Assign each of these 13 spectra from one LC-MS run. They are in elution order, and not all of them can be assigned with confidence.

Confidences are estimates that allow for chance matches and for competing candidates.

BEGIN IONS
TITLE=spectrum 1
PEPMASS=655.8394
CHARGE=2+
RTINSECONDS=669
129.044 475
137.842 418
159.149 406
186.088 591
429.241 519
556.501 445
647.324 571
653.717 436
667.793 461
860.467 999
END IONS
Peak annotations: 860.467 [y7], 186.088 [b2], 647.324 [p-NH3²⁺], 429.241 [y4]
Leading candidate: GQQHQFRPGQK
Probability: 0.90
Mods: none
Source protein: YjzC family protein (BATR1942_03260, A0ABM5LUS6)
Measured neutral mass: 1309.664 Da

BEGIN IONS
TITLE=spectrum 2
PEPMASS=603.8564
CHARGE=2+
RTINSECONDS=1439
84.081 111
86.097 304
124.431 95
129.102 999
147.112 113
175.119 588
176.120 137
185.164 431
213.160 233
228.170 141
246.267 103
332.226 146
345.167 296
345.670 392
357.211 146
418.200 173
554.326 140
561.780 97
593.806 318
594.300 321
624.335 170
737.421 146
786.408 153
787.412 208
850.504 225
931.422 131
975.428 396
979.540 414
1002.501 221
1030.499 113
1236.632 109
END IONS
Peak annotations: 129.102 [y1-H2O], 979.540 [y8], 86.097 [L/I immonium], 850.504 [y7], 624.335 [y5], 737.421 [y6], 357.211 [b3], 332.226 [y3], 228.170 [b2], 554.326 [y9²⁺], 147.112 [y1], 84.081 [K-NH3 immonium]
Leading candidate: VKELLYEKGK
Probability: 0.99
Mods: none
Source protein: Glycerol-3-phosphate dehydrogenase (BATR1942_02250, A0ABM5LUL1)
Measured neutral mass: 1205.698 Da

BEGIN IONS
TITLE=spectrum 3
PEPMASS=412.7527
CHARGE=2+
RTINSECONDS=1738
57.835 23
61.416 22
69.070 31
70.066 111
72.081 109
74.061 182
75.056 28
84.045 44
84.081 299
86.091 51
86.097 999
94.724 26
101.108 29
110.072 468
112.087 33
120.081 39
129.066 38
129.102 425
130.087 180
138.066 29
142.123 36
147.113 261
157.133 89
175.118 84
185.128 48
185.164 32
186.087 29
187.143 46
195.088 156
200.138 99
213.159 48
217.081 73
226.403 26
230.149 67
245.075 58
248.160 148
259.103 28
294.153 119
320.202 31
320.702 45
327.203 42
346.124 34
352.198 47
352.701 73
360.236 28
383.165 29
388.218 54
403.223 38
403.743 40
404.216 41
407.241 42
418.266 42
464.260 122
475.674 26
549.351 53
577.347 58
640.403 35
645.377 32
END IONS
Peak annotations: 86.097 [L/I immonium], 110.072 [H immonium], 129.102 [y1-H2O], 84.081 [K-NH3 immonium], 147.113 [y1], 74.061 [T immonium], 130.087 [y1-NH3], 195.088 [b2], 248.160 [y2], 464.260 [b5], 294.153 [b3], 72.081 [V immonium], 230.149 [y2-H2O], 577.347 [b6], 549.351 [a6], 213.159 [int. VI], 327.203 [int. GVIG], 407.241 [b4], 418.266 [y4], 403.743 [p-H2O²⁺], 185.164 [int. VI-CO], 101.108 [K immonium]
Leading candidate: HGVIGLTK
Probability: 0.99
Mods: none
Source protein: 3-hydroxybutyrate dehydrogenase (BATR1942_17505, A0ABM5M2P7)
Measured neutral mass: 823.491 Da

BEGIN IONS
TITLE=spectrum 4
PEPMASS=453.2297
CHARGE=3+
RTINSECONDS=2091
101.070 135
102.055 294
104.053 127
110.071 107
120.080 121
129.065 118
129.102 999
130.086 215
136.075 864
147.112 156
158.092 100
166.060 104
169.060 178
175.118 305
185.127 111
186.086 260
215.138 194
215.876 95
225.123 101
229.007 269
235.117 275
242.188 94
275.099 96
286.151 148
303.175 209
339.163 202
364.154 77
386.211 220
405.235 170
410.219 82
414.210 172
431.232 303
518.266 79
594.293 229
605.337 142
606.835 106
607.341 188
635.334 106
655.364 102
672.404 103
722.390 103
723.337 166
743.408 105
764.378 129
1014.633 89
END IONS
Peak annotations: 136.075 [Y immonium], 175.118 [y1], 431.232 [y3], 102.055 [E immonium], 594.293 [y4], 303.175 [y2], 607.341 [a5], 414.210 [y3-NH3], 723.337 [y5], 286.151 [y2-NH3], 101.070 [Q immonium], 764.378 [b6], 635.334 [b5], 158.092 [y1-NH3], 242.188 [b2]
Leading candidate: KLTYEEYQQR
Probability: 0.99
Mods: none
Source protein: Cardiolipin synthase (BATR1942_16250, A0ABN3ZFX8)
Measured neutral mass: 1356.667 Da

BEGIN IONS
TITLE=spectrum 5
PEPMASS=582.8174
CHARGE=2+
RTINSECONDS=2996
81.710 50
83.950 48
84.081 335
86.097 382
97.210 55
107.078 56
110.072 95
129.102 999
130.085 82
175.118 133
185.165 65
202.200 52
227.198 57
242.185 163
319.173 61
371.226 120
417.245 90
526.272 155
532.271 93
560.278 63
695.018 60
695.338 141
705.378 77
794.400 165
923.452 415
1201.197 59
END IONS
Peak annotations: 923.452 [y7], 86.097 [L/I immonium], 84.081 [K-NH3 immonium], 794.400 [y6], 242.185 [b2], 526.272 [y8²⁺], 695.338 [y5], 175.118 [y1], 371.226 [b3], 532.271 [y4], 417.245 [y3]
Leading candidate: LKEVYDLER
Probability: 0.99
Mods: none
Source protein: DNA mismatch repair protein MutS (mutS, A0ABM5LWM2)
Measured neutral mass: 1163.620 Da

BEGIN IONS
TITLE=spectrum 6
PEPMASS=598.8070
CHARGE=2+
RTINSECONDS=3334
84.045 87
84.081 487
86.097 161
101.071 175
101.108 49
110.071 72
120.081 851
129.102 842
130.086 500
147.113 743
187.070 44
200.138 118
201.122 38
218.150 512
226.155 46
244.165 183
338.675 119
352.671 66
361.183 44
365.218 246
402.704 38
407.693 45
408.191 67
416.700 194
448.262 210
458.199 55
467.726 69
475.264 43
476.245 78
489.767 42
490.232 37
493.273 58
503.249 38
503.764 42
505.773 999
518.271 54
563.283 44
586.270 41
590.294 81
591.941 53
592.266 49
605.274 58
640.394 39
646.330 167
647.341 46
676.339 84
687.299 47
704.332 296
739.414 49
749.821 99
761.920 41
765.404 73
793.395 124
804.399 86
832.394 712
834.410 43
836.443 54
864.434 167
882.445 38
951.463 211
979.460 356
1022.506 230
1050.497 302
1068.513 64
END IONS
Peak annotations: 505.773 [y8²⁺], 120.081 [F immonium], 129.102 [y1-H2O], 147.113 [y1], 832.394 [b7], 218.150 [y2], 130.086 [y1-NH3], 84.081 [K-NH3 immonium], 979.460 [b8], 1050.497 [b9], 704.332 [b6], 365.218 [y3], 1022.506 [a9], 951.463 [a8], 448.262 [y7²⁺], 416.700 [b7²⁺], 101.071 [Q immonium], 200.138 [y2-H2O], 84.045 [Q-NH3 immonium], 804.399 [a7], 676.339 [a6], 590.294 [p-NH3²⁺], 476.245 [y4-NH3], 408.191 [b7-NH3²⁺], 352.671 [b6²⁺], 493.273 [y4], 458.199 [b4], 518.271 [int. DRFV], 739.414 [y6], 101.108 [K immonium], 407.693 [b7-H2O²⁺], 563.283 [y9²⁺], 187.070 [b2], 475.264 [y4-H2O], 201.122 [y2-NH3], 490.232 [b8²⁺]
Leading candidate: ADDRFVQFAK
Probability: 0.99
Mods: none
Source protein: YfkM (BATR1942_01500, A0ABM5LTU7)
Measured neutral mass: 1195.599 Da

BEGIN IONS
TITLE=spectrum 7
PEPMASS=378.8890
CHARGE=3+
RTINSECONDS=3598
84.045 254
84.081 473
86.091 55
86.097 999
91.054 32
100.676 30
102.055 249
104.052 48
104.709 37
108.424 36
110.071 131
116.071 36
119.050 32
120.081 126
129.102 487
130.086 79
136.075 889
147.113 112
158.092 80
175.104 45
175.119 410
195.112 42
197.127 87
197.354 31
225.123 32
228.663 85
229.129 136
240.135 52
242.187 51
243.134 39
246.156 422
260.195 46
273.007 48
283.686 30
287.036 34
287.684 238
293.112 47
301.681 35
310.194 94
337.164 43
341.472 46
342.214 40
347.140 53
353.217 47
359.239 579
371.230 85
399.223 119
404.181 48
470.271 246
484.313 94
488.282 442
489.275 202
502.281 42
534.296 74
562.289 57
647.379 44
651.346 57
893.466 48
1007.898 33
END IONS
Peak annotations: 86.097 [L/I immonium], 136.075 [Y immonium], 359.239 [y3], 84.081 [K-NH3 immonium], 488.282 [y4], 246.156 [y2], 175.119 [y1], 84.045 [E-H2O immonium], 102.055 [E immonium], 470.271 [y4-H2O], 229.129 [y2-NH3], 484.313 [b4], 371.230 [b3], 158.092 [y1-NH3], 651.346 [y5], 242.187 [b2], 893.466 [y7], 353.217 [b3-H2O], 293.112 [int. YE], 647.379 [b5], 502.281 [y8-H2O²⁺], 342.214 [y3-NH3], 243.134 [int. EL], 225.123 [int. EL-H2O]
Leading candidate: LKELYELAR
Probability: 0.98
Mods: none
Source protein: Transcription termination factor Rho (rho, A0ABM5M231)
Measured neutral mass: 1133.645 Da

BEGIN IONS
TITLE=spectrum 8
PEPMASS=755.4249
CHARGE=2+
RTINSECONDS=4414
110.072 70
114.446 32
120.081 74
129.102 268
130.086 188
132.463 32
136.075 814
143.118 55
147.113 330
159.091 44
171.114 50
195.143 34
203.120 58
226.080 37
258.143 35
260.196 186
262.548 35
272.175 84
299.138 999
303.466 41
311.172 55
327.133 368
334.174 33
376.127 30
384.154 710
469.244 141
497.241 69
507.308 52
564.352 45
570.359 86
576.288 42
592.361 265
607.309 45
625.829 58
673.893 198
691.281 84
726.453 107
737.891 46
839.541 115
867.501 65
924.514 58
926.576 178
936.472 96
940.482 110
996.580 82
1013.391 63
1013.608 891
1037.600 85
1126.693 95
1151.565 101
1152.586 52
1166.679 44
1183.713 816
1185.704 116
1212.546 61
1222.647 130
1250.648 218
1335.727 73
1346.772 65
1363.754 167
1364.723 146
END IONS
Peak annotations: 299.138 [a2], 1013.608 [y9], 1183.713 [y11], 136.075 [Y immonium], 384.154 [b3], 327.133 [b2], 147.113 [y1], 129.102 [y1-H2O], 592.361 [y11²⁺], 1250.648 [b11], 673.893 [y12²⁺], 130.086 [y1-NH3], 260.196 [y2], 926.576 [y8], 469.244 [a4], 1222.647 [a11], 839.541 [y7], 940.482 [b8], 726.453 [y6], 1126.693 [y10], 570.359 [y5], 996.580 [y9-NH3], 497.241 [b4], 1346.772 [y12], 625.829 [b11²⁺], 143.118 [int. GI-CO], 311.172 [int. PNV], 507.308 [y9²⁺], 171.114 [int. GI], 1166.679 [y11-NH3], 576.288 [b10²⁺], 258.143 [int. GIS], 334.174 [int. YGI]
Leading candidate: YYGISSIRPNVIK
Probability: 0.99
Mods: none
Source protein: NADPH-dependent aldo-keto reductase (BATR1942_10100, A0ABM5LYE0)
Measured neutral mass: 1508.835 Da

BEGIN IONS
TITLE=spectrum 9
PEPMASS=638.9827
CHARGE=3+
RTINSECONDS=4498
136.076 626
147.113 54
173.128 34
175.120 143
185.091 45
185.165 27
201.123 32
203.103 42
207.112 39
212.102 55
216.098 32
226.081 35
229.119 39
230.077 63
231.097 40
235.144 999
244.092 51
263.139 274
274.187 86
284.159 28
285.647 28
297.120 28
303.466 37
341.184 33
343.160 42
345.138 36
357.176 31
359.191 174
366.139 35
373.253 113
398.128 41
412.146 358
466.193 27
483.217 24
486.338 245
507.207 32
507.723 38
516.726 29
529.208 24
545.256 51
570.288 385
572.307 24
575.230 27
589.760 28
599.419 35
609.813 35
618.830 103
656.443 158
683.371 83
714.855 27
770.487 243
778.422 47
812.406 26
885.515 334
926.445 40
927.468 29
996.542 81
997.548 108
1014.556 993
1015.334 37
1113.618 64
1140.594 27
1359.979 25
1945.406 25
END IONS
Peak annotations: 570.288 [y5], 359.191 [y3], 683.371 [y6], 147.113 [y1], 545.256 [b5], 185.091 [b2-H2O], 203.103 [b2], 341.184 [y3-H2O], 285.647 [y5²⁺], 284.159 [b3-H2O], 812.406 [y7]
Leading candidate: TTVNEITETNEIPNPDK
Probability: 0.90
Mods: none
Source protein: Spore peptidoglycan hydrolase (BATR1942_18690, A0ABN3ZFU9)
Measured neutral mass: 1913.926 Da
Further peaks fit a co-eluting peptide: YVEDNGIIVVR (2+), giving 175.120 [y1], 263.139 [b2], 274.187 [y2], 373.253 [y3], 486.338 [y4], 507.207 [b4], 599.419 [y5], 656.443 [y6], 770.487 [y7], 885.515 [y8], 1014.556 [y9], 1113.618 [y10]

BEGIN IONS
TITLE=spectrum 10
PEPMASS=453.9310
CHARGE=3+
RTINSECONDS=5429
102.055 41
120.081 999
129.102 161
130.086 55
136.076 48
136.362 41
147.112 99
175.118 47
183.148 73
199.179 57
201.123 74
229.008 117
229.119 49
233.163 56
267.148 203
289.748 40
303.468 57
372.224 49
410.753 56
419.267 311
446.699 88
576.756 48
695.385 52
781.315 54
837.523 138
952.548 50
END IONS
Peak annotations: 120.081 [F immonium], 419.267 [y7²⁺], 267.148 [a2], 129.102 [y1-H2O], 837.523 [y7], 147.112 [y1], 201.123 [int. LD-CO], 410.753 [y7-NH3²⁺], 130.086 [y1-NH3], 952.548 [y8], 372.224 [y3], 229.119 [int. LD]
Leading candidate: FFLDPIRVPQK
Probability: 0.90
Mods: none
Source protein: Methyltransferase (BATR1942_18085, A0ABM5M325)
Measured neutral mass: 1358.771 Da

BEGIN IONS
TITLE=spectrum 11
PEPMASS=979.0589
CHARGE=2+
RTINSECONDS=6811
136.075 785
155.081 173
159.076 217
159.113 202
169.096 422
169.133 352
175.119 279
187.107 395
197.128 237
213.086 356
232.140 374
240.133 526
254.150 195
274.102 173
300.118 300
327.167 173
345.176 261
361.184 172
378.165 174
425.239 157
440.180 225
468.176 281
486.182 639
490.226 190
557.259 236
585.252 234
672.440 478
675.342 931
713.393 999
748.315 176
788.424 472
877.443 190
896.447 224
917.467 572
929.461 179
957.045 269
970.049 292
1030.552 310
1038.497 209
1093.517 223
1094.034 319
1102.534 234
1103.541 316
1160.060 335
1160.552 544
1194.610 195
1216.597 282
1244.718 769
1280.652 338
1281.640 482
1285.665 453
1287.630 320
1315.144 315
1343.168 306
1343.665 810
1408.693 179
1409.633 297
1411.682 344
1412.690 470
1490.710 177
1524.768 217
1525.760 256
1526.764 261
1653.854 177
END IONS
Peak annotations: 713.393 [b6], 1244.718 [y12], 672.440 [y6], 1285.665 [b12], 232.140 [y2], 970.049 [p-H2O²⁺], 175.119 [y1]
Leading candidate: LRNITDTATALDLILTGR
Probability: 0.60
Close rivals: none of these - 0.40
Measured neutral mass: 1956.103 Da

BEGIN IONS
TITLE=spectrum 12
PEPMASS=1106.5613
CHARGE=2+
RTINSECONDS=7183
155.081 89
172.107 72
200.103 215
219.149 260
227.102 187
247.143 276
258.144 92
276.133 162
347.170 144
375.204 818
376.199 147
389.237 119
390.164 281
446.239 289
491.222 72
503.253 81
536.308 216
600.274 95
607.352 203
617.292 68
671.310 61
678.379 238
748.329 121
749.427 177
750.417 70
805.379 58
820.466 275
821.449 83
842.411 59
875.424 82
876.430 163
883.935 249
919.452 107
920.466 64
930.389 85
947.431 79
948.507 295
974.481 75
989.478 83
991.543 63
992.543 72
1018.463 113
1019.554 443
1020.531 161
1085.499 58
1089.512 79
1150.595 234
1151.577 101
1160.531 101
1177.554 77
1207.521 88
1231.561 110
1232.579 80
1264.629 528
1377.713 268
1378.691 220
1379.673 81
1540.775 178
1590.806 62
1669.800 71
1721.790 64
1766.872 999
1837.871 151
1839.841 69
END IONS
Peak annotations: 1766.872 [y16], 375.204 [b3], 1264.629 [y12], 1019.554 [y10], 948.507 [y9], 446.239 [b4], 390.164 [int. PEY], 247.143 [b2], 820.466 [y8], 1377.713 [y13], 219.149 [a2], 883.935 [y16²⁺], 678.379 [y6], 1150.595 [y11], 536.308 [y4], 200.103 [int. QA], 607.352 [y5], 227.102 [int. PE], 1540.775 [y14], 749.427 [y7], 276.133 [int. FQ], 347.170 [int. FQA], 748.329 [int. PEYLNM], 389.237 [y3], 919.452 [y17²⁺], 258.144 [y2-H2O], 875.424 [y16-NH3²⁺], 974.481 [y18-H2O²⁺], 172.107 [int. QA-CO], 1669.800 [y15], 617.292 [int. PEYLN]
Leading candidate: VFQAPEYLNMAQAAAAFIEK
Probability: 0.99
Mods: none
Source protein: Spermatogenesis-associated protein 20-like TRX domain-containing protein (BATR1942_18470, A0ABM5M3A2)
Measured neutral mass: 2211.108 Da

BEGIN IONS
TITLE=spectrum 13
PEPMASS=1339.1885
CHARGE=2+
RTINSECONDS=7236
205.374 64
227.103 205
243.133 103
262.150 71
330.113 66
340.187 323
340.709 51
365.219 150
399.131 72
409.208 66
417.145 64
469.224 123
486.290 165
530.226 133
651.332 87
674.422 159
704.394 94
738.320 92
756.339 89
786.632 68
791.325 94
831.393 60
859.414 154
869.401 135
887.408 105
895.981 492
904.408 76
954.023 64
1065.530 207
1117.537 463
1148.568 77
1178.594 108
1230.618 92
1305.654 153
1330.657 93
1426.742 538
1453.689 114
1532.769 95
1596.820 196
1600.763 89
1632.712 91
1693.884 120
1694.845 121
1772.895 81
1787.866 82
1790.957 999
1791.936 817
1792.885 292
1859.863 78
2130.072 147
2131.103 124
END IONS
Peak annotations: 1790.957 [y16], 1426.742 [y12], 895.981 [y16²⁺], 1117.537 [y9], 340.187 [int. LPE], 227.103 [int. PE], 486.290 [y4], 859.414 [a8], 365.219 [int. LPPG], 869.401 [b8-H2O], 530.226 [b5-H2O], 1693.884 [y15], 887.408 [b8], 243.133 [int. EL], 1330.657 [p-NH3²⁺], 1230.618 [y10], 330.113 [b3-H2O], 417.145 [b4-H2O]
Leading candidate: EMSSLPELPPGLPVIPEEFEPELK
Probability: 0.90
Mods: none
Source protein: Ribosomal RNA small subunit methyltransferase H (mraW, A0ABM5LVV4)
Measured neutral mass: 2676.362 Da

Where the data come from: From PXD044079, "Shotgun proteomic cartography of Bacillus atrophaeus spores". The sample derives from Bacillus atrophaeus ATCC 9372. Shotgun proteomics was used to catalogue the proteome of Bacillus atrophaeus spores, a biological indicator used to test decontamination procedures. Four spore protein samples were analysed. The sample: strain: ATCC 9372; material: spores; extract: SDS-PAGE single band, trypsin digest. Digest: trypsin. The measurements were made on Q Exactive HF.